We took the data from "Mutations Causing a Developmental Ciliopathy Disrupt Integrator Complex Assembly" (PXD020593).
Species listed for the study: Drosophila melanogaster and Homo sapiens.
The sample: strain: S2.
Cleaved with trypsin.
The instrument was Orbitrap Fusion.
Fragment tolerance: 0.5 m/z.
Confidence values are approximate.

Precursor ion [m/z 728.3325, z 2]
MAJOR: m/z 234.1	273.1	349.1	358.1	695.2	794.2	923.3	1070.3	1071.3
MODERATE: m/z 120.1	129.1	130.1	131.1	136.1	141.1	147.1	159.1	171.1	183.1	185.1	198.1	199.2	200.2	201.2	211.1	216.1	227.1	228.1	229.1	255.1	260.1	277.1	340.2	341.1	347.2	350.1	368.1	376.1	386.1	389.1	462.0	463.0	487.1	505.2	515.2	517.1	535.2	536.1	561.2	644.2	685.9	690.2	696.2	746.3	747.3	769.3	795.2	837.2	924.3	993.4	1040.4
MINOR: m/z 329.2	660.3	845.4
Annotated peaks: y1 147.1, y2 234.1, y3 349.1, y4 535.2, y5 695.2, y6 794.2, y7 923.3, y8 1070.3, b4 273.1, b5 386.1, y1-H2O 129.1, y4-H2O 517.1, b5-H2O 368.1, b6-H2O 515.2, b7-H2O 644.2, a5 358.1, a6 505.2, b3 or y2-H2O 216.1, F immonium 120.1, y3 isotope 350.1, y4 isotope 536.1, y5 isotope 696.2, y6 isotope 795.2, y7 isotope 924.3, y8 isotope 1071.3
First choice: GTGGIFEVC(cam)WN(deam)SK
How sure: very high, 99%
Mods: carbamidomethylation on C9 and deamidation on N11 | Chemical formula: C64H94N16O21S | Error: +0.3 ppm | Bonds covered: 9 of 12 | Species: Drosophila melanogaster | Stretches of unproven order: G1-G4